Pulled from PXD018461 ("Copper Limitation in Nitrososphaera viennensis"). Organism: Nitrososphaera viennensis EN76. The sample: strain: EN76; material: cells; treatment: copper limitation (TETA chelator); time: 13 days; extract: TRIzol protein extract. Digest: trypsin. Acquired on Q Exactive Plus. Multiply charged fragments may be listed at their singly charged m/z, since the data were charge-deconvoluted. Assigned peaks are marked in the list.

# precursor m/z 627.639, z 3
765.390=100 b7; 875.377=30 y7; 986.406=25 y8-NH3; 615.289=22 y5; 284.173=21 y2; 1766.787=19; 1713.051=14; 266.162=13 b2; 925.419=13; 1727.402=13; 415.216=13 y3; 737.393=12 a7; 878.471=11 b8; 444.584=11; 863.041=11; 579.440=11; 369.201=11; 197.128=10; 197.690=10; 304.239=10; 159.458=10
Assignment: HKEEAGLLQEMAEMHK
P(correct): 0.90
Mods: none; Elemental formula: C79H129N23O26S2; Calculated monoisotopic mass: 1879.8921 Da; Backbone bonds with an ion: 7 of 15; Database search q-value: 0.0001; Protein: Signal recognition particle 54 kDa protein (srp54, A0A060HKW9); Position in protein: 210-225; Protein's organism: Nitrososphaera viennensis; Order taken from the database: H1-K2, E3-L7, E10-M11, A12-E13, H15-K16